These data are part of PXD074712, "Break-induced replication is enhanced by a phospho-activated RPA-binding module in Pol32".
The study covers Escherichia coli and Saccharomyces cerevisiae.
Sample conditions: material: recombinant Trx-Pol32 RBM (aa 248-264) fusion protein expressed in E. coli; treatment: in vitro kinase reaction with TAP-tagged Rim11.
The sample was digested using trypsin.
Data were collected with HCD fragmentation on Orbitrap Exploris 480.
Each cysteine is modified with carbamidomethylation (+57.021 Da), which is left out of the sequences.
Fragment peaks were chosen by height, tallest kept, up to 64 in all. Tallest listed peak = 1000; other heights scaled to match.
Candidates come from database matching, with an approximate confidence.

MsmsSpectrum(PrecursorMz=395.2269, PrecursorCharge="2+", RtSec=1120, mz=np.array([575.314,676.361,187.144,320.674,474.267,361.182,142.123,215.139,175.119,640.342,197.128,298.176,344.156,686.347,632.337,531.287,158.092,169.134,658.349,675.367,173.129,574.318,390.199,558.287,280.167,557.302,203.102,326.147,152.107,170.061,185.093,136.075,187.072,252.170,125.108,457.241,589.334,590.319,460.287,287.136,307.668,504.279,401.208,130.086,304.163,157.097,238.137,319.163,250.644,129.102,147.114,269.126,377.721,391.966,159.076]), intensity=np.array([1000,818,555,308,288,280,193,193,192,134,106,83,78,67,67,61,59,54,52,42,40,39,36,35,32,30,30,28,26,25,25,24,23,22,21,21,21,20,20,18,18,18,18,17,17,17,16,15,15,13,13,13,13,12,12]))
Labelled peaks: 175.119 (y1) | 304.163 (y2) | 361.182 (y3) | 474.267 (y4) | 575.314 (y5) | 676.361 (y6) | 215.139 (b2) | 158.092 (y1-NH3) | 287.136 (y2-NH3) | 344.156 (y3-NH3) | 457.241 (y4-NH3) | 557.302 (y5-H2O) | 558.287 (y5-NH3) | 658.349 (y6-H2O) | 197.128 (b2-H2O) | 298.176 (b3-H2O) | 187.144 (a2) | 159.076 (GE-CO internal) | 185.093 (TT-H2O internal) | 187.072 (GE internal) | 203.102 (TT internal)
Candidate: ITTIGER
Match confidence: high
Alternatives: nothing close
Mods: none
Error: +0.0 ppm
Protein: Bifunctional uridylyltransferase/uridylyl-removing enzyme (glnD, Q8X8Y6)
Position in protein: 847-853
Protein's organism: Escherichia coli